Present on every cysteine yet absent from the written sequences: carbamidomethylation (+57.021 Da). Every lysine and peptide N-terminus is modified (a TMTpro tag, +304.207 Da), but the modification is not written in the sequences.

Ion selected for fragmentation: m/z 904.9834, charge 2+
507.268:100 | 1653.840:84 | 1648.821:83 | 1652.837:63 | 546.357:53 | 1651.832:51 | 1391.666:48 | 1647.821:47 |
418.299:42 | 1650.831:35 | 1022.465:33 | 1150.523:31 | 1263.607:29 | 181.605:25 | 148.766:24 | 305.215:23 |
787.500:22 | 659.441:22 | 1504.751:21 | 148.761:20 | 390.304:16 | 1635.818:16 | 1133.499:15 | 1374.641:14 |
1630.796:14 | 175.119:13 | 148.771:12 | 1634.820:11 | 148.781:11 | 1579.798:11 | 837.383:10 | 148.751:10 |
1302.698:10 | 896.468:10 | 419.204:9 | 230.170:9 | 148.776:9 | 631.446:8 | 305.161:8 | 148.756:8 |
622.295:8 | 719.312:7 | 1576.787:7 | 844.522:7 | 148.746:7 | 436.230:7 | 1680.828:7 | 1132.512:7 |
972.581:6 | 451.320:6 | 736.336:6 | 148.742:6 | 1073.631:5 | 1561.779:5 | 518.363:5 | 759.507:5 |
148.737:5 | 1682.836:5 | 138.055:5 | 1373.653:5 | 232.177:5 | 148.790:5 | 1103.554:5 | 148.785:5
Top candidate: LQIQGQTNDANFR
Confidence: very high, 99%
Elemental formula: C71[13C]7H126N22[15N]2O25
Mass error: +1.2 ppm
Explained intensity: 47%
Bonds covered: 11 of 12
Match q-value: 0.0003
Protein: Kidney mitochondrial carrier protein 1 (Slc25a30, Q9CR58)
Order not shown by the fragments: N11-F12
Fragment matches: y4 = 507.268, b2 = 546.357, y12 = 1391.666, b1 = 418.299, y9 = 1022.465, y10 = 1150.523, y11 = 1263.607, cleaved tag = 305.215, b4 = 787.500, b3 = 659.441, a1 = 390.304, y10-NH3 = 1133.499, y12-NH3 = 1374.641, y1 = 175.119, y7 = 837.383, b9 = 1302.698, p-NH3++ = 896.468, a3 = 631.446, y2-NH3 = 305.161, y5 = 622.295, y6-NH3 = 719.312, b5 = 844.522, y3 = 436.230, y10-H2O = 1132.512, b6 = 972.581, y6 = 736.336, b7 = 1073.631, a2 = 518.363, a4 = 759.507, y12-H2O = 1373.653

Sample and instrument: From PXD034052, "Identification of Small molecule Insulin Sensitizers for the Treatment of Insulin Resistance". Sample source (organism): Mus musculus. Sample details: multiplex: pooled TMTpro-16plex channels of mixed experimental conditions. enzyme=trypsin. The fragmentation method was HCD, and the measurements were made on Orbitrap Eclipse.